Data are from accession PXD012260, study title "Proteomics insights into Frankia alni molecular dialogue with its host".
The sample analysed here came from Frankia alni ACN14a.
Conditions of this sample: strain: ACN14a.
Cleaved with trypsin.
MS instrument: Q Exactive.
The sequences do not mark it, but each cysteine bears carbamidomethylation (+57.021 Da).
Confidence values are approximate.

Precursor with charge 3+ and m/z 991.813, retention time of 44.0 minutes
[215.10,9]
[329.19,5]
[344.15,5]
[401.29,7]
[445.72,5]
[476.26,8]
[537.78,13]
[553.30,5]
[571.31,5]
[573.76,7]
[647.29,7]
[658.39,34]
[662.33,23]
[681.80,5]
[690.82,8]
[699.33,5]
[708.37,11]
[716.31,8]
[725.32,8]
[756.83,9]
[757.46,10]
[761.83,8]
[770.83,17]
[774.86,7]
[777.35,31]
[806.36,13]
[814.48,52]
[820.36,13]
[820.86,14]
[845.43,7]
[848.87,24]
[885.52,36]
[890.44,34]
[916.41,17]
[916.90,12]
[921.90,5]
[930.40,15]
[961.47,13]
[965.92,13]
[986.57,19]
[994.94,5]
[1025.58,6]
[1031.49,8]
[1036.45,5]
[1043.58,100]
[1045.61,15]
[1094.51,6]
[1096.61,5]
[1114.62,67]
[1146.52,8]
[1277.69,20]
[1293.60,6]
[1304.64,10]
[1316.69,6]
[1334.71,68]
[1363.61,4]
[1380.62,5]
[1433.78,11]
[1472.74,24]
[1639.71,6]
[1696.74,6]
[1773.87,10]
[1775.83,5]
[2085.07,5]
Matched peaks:
* 401.29 = y3 +LIR
* 658.39 = y6 +GAE
* 757.46 = y7 +V
* 814.48 = y8 +G
* 885.52 = y9 +A
* 986.57 = y10 +T
* 1043.58 = y11 +G
* 1114.62 = y12 +A
* 1277.69 = y13 +Y
* 1334.71 = y14 +G
* 1433.78 = y15 +V
* 215.10 = b2 +DV
* 344.15 = b3 +E
* 571.31 = b5 +KV
* 708.37 = b6 +H
* 845.43 = b7 +H
* 1031.49 = b9 +AD
* 1146.52 = b10 +D
* 573.76 = b10^2
* 1293.60 = b11 +F
* 647.29 = b11^2
* 1380.62 = b12 +S
* 690.82 = b12^2
* 770.83 = b13^2 +C
* 1639.71 = b14 +V
* 820.36 = b14^2
* 1696.74 = b15 +G
* 848.87 = b15^2
* 930.40 = b16^2 +Y
* 965.92 = b17^2 +A
* 1025.58 = y11-H2O
* 1096.61 = y12-H2O
* 1316.69 = y14-H2O
* 553.30 = b5-H2O
* 681.80 = b12-H2O^2
* 761.83 = b13-H2O^2
* 921.90 = b16-NH3^2
* 1036.45 = b19-NH3^2
* 820.86 = b14^2 13C
Best candidate: DVEKVHHADDFSCVGYAGTAGVGAELIR (prob. 0.99)
Chemical formula: C128H197N37O43S | Calculated mass: 2972.4087 Da | Backbone bonds with an ion: 20 of 27 | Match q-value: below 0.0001 | Protein: Proteasome subunit beta (prcB, Q0RLT7) | Location: 82-109 | Taxon: Frankia alni